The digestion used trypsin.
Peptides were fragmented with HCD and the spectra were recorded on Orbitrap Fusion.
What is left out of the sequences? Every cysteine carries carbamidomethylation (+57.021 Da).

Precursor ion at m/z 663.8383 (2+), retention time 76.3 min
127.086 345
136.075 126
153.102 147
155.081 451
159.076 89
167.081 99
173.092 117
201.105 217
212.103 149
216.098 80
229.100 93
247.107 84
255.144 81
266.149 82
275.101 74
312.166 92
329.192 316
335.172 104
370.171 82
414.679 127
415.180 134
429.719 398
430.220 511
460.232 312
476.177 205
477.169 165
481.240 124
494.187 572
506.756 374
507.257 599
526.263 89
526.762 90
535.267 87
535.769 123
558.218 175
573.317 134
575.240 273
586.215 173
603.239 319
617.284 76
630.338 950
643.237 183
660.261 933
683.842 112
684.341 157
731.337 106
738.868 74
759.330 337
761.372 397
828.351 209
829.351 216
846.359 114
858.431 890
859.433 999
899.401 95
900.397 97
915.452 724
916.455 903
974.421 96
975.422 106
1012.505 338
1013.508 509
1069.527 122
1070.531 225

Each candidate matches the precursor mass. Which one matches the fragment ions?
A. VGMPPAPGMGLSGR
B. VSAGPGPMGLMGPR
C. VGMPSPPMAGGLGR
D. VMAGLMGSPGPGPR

Answer: B
The b and y ions that match come to 0 for A, 12 for B, 0 for C and 1 for D.

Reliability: firm, 99%
Explained peaks:
212.10,internal GPG
216.10,internal SAG
255.14,y2-NH3
312.17,y3-NH3
329.19,y3
429.72,y8++
460.23,y4
506.76,y10++
535.27,y11++
573.32,y5
630.34,y6
761.37,y7
858.43,y8
915.45,y9
1012.51,y10
1069.53,y11